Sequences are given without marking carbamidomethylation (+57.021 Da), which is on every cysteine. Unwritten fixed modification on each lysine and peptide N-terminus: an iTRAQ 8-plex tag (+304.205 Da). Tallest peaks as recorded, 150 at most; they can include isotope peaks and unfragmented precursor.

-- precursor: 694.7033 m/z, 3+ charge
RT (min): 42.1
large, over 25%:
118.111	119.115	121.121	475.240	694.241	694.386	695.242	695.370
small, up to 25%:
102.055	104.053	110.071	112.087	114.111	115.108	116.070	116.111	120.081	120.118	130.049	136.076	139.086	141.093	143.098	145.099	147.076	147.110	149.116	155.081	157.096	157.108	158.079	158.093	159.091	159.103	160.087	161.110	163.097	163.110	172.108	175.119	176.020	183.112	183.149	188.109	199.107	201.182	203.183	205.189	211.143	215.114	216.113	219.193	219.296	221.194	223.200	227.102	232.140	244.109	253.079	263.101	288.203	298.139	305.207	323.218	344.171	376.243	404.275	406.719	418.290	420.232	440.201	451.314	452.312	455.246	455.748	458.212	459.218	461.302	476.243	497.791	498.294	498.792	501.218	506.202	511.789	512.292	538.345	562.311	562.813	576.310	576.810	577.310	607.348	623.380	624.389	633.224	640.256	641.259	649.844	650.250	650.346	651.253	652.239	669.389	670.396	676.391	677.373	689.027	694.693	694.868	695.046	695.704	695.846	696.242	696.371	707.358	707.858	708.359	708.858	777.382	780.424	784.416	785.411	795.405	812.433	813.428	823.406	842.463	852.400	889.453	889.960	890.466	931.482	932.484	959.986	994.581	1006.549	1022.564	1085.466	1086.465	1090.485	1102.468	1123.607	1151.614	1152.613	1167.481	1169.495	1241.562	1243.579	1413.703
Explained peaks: reporter ion (118.111) | reporter ion (121.121) | reporter ion (119.115) | reporter ion (115.108) | reporter ion (114.111) | reporter ion (116.111) | y1 (451.314) | b9^2+ (707.358) | b7^2+ (576.310) | b5^2+ (455.246) | b9^2+ isotope (707.858) | y2 (538.345) | b7^2+ isotope (576.810) | b6^2+ (511.789) | b4 (812.433) | imm(Y) (136.076) | b9^2+ 2nd isotope (708.359) | y3 (669.389) | b4^2+ (406.719) | y4 (784.416) | b5^2+ isotope (455.748) | b6^2+ isotope (512.292) | b7 (1151.614) | b7^2+ 2nd isotope (577.310) | imm(E) (102.055) | imm(M) (104.053) | y5 (931.482) | imm(R-NH3) (112.087) | a6 (994.581) | y3 isotope (670.396) | b4-NH3 (795.405) | b6 (1022.564) | b7 isotope (1152.613) | b8^2+ (649.844) | b9 (1413.703) | prec-NH3^3+ (689.027) | b9^2+ 3rd isotope (708.858) | reporter ion (120.118) | b2-NH3 (607.348) | y5 isotope (932.484) | b8^2+ isotope (650.346)
Top hit: RYMGPIEFDMSK [99%]
Modifications: only the fixed ones
Monoisotopic mass: 2081.0899 Da
Precursor mass error: -0.9 ppm
Bonds covered: 8 of 11
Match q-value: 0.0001
Specificity: one end was not made by the enzyme

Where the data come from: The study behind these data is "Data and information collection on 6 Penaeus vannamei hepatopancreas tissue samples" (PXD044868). The sample was sourced from Penaeus vannamei. Protease for the digest: trypsin. Spectrometer: Q Exactive HF.